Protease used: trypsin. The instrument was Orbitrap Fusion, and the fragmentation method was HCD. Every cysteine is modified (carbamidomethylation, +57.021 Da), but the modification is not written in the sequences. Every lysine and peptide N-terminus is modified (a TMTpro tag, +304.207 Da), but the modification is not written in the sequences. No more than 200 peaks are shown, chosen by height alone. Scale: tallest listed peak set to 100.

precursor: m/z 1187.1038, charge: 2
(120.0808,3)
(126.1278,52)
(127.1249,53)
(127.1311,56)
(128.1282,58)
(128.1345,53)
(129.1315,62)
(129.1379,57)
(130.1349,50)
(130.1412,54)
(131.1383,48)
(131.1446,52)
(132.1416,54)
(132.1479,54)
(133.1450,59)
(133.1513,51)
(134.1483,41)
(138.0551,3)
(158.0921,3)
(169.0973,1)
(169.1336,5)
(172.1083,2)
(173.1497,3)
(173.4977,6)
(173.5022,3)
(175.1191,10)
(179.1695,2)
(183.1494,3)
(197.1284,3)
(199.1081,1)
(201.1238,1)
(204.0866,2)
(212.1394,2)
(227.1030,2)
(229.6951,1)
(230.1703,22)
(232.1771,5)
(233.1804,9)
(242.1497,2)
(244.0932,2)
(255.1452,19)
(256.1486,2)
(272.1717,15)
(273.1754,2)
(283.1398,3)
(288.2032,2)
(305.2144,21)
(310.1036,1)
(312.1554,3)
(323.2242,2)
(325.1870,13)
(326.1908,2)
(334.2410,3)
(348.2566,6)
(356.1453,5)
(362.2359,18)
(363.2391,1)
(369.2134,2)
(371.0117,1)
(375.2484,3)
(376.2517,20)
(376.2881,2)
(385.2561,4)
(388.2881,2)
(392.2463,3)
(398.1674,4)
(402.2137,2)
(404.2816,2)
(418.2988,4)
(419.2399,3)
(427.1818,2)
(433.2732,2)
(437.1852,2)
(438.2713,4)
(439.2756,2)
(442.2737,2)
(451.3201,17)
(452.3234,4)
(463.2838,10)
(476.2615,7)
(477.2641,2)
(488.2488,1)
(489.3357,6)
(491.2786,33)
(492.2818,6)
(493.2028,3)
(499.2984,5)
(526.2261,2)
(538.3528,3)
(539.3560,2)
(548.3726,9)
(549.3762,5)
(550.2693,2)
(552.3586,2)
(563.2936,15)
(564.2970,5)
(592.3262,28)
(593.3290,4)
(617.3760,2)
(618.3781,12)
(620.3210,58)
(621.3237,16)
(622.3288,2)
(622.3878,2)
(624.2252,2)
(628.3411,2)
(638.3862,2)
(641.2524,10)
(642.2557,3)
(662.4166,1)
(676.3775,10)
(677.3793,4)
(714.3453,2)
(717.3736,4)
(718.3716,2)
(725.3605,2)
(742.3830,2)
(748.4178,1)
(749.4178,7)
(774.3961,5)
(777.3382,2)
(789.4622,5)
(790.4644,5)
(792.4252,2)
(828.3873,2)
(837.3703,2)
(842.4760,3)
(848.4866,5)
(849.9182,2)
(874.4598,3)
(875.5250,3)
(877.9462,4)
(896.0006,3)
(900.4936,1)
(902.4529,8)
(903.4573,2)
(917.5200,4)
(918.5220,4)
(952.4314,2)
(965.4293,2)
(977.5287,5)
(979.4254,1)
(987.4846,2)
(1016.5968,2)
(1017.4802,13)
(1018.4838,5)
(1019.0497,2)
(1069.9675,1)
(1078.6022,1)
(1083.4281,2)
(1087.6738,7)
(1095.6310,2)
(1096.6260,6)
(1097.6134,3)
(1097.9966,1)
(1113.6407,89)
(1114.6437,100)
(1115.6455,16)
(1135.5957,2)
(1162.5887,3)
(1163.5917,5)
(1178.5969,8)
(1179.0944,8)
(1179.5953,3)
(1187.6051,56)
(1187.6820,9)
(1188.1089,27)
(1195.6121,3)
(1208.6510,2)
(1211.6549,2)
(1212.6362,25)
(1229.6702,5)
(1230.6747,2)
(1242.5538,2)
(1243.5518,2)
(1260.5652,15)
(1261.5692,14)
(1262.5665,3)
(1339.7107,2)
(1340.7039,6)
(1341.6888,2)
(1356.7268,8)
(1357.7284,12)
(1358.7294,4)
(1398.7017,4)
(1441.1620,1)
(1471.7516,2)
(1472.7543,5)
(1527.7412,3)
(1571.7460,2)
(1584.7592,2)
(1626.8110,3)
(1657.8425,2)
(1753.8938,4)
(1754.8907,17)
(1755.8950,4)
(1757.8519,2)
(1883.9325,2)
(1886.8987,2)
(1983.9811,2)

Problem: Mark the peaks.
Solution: 120.0808 [imm. F]; 126.1278 [tag reporter]; 127.1249 [tag reporter]; 127.1311 [tag reporter]; 128.1282 [tag reporter]; 128.1345 [tag reporter]; 129.1315 [tag reporter]; 129.1379 [tag reporter]; 130.1349 [tag reporter]; 130.1412 [tag reporter]; 131.1383 [tag reporter]; 131.1446 [tag reporter]; 132.1416 [tag reporter]; 132.1479 [tag reporter]; 133.1450 [tag reporter]; 133.1513 [tag reporter]; 134.1483 [tag reporter]; 158.0921 [y1-NH3]; 169.1336 [int. PV-CO]; 175.1191 [y1]; 197.1284 [int. PV]; 199.1081 [int. EP-CO]; 201.1238 [int. LS]; 227.1030 [int. EP]; 242.1497 [int. QL]; 244.0932 [int. QD]; 255.1452 [y2-NH3]; 256.1486 [y2-NH3 iso1]; 272.1717 [y2]; 273.1754 [y2 iso1]; 283.1398 [int. PGQ]; 305.2144 [cleaved tag]; 312.1554 [int. DPV]; 325.1870 [int. PVQ]; 326.1908 [int. PVQ iso1]; 334.2410 [a1]; 356.1453 [int. EEP]; 362.2359 [b1]; 363.2391 [b1 iso1]; 398.1674 [int. PGQD]; 402.2137 [y3-NH3]; 419.2399 [y3]; 438.2713 [int. PVQL]; 439.2756 [int. PVQL iso1]; 463.2838 [a2]; 476.2615 [y4]; 477.2641 [y4 iso1]; 491.2786 [b2]; 492.2818 [b2 iso1]; 526.2261 [int. PGQDQ]; 563.2936 [y5]; 564.2970 [y5 iso1]; 592.3262 [a3]; 593.3290 [a3 iso1]; 620.3210 [b3]; 621.3237 [b3 iso1]; 622.3288 [b3 iso2]; 638.3862 [int. PVQLLS]; 641.2524 [int. PGQDQD]; 642.2557 [int. PGQDQD iso1]; 676.3775 [y6]; 677.3793 [y6 iso1]; 717.3736 [b4]; 718.3716 [b4 iso1]; 774.3961 [b5]; 789.4622 [y7]; 790.4644 [y7 iso1]; 874.4598 [a6]; 900.4936 [y8-NH3]; 902.4529 [b6]; 903.4573 [b6 iso1]; 917.5200 [y8]; 918.5220 [y8 iso1]; 1016.5968 [y9]; 1017.4802 [b7]; 1018.4838 [b7 iso1]; 1095.6310 [y10-H2O]; 1113.6407 [y10]; 1114.6437 [y10 iso1]; 1115.6455 [y10 iso2]; 1178.5969 [prec-NH3++]; 1179.0944 [prec-NH3++ iso1]; 1179.5953 [prec-NH3++ iso2]; 1242.5538 [b9-H2O]; 1243.5518 [b9-H2O iso1]; 1260.5652 [b9]; 1261.5692 [b9 iso1]; 1262.5665 [b9 iso2]; 1339.7107 [y12-NH3]; 1356.7268 [y12]; 1357.7284 [y12 iso1]; 1358.7294 [y12 iso2]; 1471.7516 [y13]; 1584.7592 [b12]; 1753.8938 [y16]

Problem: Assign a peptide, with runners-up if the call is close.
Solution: GEEPGQDQDPVQLLSGFPR
Confidence: 99%

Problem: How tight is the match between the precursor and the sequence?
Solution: theoretical_mz=1187.1039; error=-0.1 ppm.

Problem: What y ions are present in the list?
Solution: y1, y2, y3, y4, y5, y6, y7, y8, y9, y10, y12, y13 and y16.

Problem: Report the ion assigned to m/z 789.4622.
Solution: Peak at m/z 789.4622, assigned y7: the last 7 residues (LLSGFPR), charge 1+.